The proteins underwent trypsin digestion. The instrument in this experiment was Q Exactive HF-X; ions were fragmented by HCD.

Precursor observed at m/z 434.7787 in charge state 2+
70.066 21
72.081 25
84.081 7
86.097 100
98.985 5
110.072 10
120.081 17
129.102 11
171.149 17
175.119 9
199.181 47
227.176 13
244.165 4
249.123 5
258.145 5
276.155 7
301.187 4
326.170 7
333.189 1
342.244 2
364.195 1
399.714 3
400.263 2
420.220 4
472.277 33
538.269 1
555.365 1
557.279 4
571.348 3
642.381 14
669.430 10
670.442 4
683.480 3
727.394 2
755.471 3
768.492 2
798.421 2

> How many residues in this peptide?
Its length is 8 residues.

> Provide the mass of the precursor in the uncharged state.
It comes to 867.543 Da, via (m/z − 1.00728) × 2.

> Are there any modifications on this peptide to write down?
No, nothing to report.

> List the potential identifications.
#1 LLAVPVEK: almost certain, 99%

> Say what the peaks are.
* 70.066 = immonium P
* 72.081 = immonium V
* 84.081 = immonium K-NH3
* 86.097 = immonium L/I
* 129.102 = y1-H2O
* 199.181 = a2
* 227.176 = b2
* 258.145 = y2-H2O
* 276.155 = y2
* 326.170 = int(PVE)
* 472.277 = y4
* 571.348 = y5
* 642.381 = y6
* 755.471 = y7

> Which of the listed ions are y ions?
y2, y4, y5, y6 and y7.

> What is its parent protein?
WD repeat and HMG-box DNA-binding protein 1 (Wdhd1, P59328), residues 201 to 208.

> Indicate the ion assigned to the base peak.
The signal at m/z 86.097 corresponds to immonium L/I, namely the immonium ion of leucine or isoleucine.

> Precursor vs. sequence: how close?
Calculated m/z 434.7788 implies an error of -0.1 ppm.